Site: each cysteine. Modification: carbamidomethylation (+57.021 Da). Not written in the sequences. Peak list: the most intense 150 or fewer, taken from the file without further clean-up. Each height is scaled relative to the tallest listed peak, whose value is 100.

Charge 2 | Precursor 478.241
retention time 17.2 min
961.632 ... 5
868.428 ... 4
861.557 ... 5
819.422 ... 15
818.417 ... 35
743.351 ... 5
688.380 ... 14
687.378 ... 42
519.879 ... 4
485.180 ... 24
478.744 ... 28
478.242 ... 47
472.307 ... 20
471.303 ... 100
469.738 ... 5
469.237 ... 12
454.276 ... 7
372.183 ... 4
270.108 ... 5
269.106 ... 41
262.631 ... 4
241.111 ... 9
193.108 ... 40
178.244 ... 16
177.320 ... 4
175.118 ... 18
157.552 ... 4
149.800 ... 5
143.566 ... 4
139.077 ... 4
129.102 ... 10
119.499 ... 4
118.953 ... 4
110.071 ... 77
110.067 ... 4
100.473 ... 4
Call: HMTDPAKR
P(correct): 99%
PTMs: none; Calculated mass: 954.4705 Da; Share of listed intensity explained: 79%; Bonds covered: 4 of 7; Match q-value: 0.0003; Observed mass: 954.467 Da; Order not shown by the fragments: T3-D4, P5-K7
Matched peaks: imm(H) = 110.071; y1+ = 175.118; a2+ = 241.111; b2+ = 269.106; b2+ isotope = 270.108; y4-NH3+ = 454.276; precursor-H2O++ = 469.237; precursor-H2O++ isotope = 469.738; y4+ = 471.303; y4+ isotope = 472.307; precursor++ = 478.242; precursor++ isotope = 478.744; b4+ = 485.180; y6+ = 687.378; y6+ isotope = 688.380; y7+ = 818.417; y7+ isotope = 819.422

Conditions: The origin of the sample is Prevotella intermedia ATCC 25611 = DSM 20706. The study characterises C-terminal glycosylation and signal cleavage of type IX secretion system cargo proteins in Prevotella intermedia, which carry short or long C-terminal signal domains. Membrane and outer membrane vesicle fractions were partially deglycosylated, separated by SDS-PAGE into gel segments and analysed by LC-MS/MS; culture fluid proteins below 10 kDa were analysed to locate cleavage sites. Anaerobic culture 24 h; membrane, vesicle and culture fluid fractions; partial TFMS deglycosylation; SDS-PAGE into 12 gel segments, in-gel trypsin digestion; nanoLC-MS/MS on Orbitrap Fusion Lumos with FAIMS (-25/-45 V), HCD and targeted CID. Sample details: strain: ATCC 25611; medium: brain-heart infusion and tryptic soy broth with hemin, vitamin K and cysteine; time: 24 h growth. Peptides were generated by digestion with trypsin. Measured on Orbitrap Fusion Lumos (HCD).